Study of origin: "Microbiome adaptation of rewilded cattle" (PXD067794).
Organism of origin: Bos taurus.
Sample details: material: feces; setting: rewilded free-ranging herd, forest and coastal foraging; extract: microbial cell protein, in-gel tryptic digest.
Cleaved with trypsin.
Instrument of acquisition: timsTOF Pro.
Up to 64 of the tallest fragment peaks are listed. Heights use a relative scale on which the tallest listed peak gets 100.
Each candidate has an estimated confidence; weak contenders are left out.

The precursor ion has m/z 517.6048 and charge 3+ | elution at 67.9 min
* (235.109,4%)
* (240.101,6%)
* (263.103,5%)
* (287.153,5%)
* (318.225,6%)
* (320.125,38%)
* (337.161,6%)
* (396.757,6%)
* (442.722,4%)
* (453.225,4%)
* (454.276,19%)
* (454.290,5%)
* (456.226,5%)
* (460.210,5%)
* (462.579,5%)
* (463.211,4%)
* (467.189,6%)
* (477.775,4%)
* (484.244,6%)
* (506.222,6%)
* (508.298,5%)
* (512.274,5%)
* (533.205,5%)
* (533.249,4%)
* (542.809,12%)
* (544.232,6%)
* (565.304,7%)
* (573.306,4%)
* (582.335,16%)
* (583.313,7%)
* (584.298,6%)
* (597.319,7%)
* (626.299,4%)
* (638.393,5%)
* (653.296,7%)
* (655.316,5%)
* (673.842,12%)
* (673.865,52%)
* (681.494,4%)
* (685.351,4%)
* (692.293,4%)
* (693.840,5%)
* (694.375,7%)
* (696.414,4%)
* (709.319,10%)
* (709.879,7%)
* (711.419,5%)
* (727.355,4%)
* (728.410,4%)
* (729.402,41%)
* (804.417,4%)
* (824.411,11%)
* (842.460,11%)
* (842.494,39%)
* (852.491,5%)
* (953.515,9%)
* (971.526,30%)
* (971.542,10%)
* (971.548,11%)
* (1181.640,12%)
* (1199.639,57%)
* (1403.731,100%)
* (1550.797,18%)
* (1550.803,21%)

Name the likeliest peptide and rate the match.
FGFDIELFQHAVK
Estimated confidence: near certain, 99%

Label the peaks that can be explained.
y12 (1403.731); y10 (1199.639); y11^2+ (673.865); y6 (729.402); y7 (842.494); int(GFD) (320.125); y8 (971.526); y4 (454.276); parent (1550.797); y5 (582.335); y9^2+ (542.809); y10-18 (1181.640); b6 (709.319); y8-18 (953.515); y5-17 (565.304); b4 (467.189); int(QHA) (337.161); int(FD) (263.103); b12-18^2+ (693.840); int(FD-28) (235.109)

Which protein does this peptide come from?
Protein HP-25 homolog 2 (Q2KIU3), residues 134 to 146 (not unique: other genes encoding it, 2).

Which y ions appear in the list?
y4, y5, y6, y7, y8, y9, y10, y11 and y12.

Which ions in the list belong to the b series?
b4 and b6.

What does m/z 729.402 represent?
The ion y6 accounts for m/z 729.402: the last 6 residues (FQHAVK), charge 1+.